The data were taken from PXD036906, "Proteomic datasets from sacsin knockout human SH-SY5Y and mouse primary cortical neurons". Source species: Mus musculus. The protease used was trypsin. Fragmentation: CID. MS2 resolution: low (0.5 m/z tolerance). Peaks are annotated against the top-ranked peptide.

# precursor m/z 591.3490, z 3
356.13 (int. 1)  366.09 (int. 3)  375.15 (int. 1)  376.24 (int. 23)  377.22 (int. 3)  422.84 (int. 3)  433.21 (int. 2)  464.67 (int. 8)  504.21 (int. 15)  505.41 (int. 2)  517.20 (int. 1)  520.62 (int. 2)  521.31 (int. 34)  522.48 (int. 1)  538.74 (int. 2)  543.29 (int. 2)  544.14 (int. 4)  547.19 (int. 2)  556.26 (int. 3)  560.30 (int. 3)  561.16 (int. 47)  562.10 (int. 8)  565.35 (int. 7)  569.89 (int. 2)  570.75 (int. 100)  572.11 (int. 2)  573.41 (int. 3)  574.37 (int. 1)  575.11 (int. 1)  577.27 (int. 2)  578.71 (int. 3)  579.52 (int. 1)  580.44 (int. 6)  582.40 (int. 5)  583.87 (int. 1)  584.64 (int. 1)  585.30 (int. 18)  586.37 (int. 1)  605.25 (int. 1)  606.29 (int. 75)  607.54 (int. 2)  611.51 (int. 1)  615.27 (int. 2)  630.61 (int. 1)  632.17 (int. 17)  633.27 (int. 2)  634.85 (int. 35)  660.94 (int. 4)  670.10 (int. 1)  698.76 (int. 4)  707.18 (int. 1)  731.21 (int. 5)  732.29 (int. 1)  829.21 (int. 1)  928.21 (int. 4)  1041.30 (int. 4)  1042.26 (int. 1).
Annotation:
366.09 y5^2
376.24 y1
377.22 y1 iso1
422.84 y6^2
464.67 b7^2
504.21 y2
505.41 y2 iso1
521.31 b8^2
544.14 y3-NH3
561.16 y3
562.10 y3 iso1
570.75 b9^2
606.29 b10^2
632.17 y4
633.27 y4 iso1
634.85 b11^2
698.76 b12^2
731.21 y5
732.29 y5 iso1
928.21 b7
1041.30 b8
1042.26 b8 iso1
Ranked matches:
1. (+229.16)-AEVGDQVLVAGQK(+229.16) (99%)
Modified residues: a TMT 6/10/11-plex tag on the N-terminus and a TMT 6/10/11-plex tag on K13; Chemical formula: C72[13C]8H136N18[15N]2O24; Theoretical neutral mass: 1771.0245 Da; Bonds covered: 6 of 12; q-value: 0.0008; Protein's organism: Mus musculus; Measured neutral mass: 1771.025 Da